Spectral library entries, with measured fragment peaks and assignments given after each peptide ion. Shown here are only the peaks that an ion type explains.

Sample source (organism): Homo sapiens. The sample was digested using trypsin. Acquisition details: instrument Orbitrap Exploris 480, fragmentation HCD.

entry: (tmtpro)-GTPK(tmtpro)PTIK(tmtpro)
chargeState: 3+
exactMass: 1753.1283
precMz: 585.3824
mzs: [305.214, 362.235, 451.319, 463.283, 496.821, 564.402, 595.873, 646.432, 665.452, 762.502]
intensities: [65, 15, 59, 43, 44, 13, 14, 38, 13, 100]
assignment: ["cleaved tag", "b1", "y1", "b2", "b4++", "y2", "b6++", "y6++", "y3", "y4"]
Certainty: near certain, 99%

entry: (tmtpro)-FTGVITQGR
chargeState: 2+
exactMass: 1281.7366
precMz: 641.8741
mzs: [112.087, 120.080, 158.092, 175.119, 215.114, 232.140, 258.144, 305.214, 360.197, 424.287, 444.218, 452.283, 461.246, 553.330, 557.303, 574.329, 610.352, 632.869, 681.423, 709.419, 730.418, 822.503, 831.466, 923.549]
intensities: [17, 34, 30, 91, 9, 16, 11, 54, 9, 16, 19, 33, 18, 13, 10, 12, 48, 12, 25, 100, 31, 52, 67, 14]
assignment: ["imm(R-NH3)", "imm(F)", "y1-NH3", "y1", "y2-NH3", "y2", "internal TGV", "cleaved tag", "y3", "a1", "y4-NH3", "b1", "y4", "b2", "y5-NH3", "y5", "b3", "precursor-H2O++", "a4", "b4", "y7", "b5", "y8", "b6"]
Certainty: near certain, 99%

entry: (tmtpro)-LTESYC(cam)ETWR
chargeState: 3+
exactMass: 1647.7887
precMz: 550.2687
mzs: [136.075, 158.092, 159.091, 175.119, 260.139, 262.085, 288.134, 290.080, 305.214, 344.171, 361.198, 373.117, 390.303, 391.128, 418.298, 445.218, 462.245, 501.335, 519.347, 573.277, 591.287, 620.393, 630.376, 648.388, 707.425, 717.409, 733.306, 734.295, 735.420, 751.318, 880.471, 914.380, 1001.413]
intensities: [100, 5, 14, 22, 3, 4, 4, 5, 31, 7, 7, 3, 10, 5, 29, 3, 17, 14, 18, 5, 23, 6, 3, 26, 5, 20, 3, 3, 22, 44, 3, 11, 7]
assignment: ["imm(Y)", "y1-NH3", "imm(W)", "y1", "internal TW-CO", "internal C(cam)E-CO", "internal TW", "internal C(cam)E", "cleaved tag", "y2-NH3", "y2", "internal C(cam)ET-H2O", "a1", "internal C(cam)ET", "b1", "y3-NH3", "y3", "b2-H2O", "b2", "y4-H2O", "y4", "a3", "b3-H2O", "b3", "a4", "b4-H2O", "y5-H2O", "y5-NH3", "b4", "y5", "b5-H2O", "y6", "y7"]
Certainty: near certain, 99%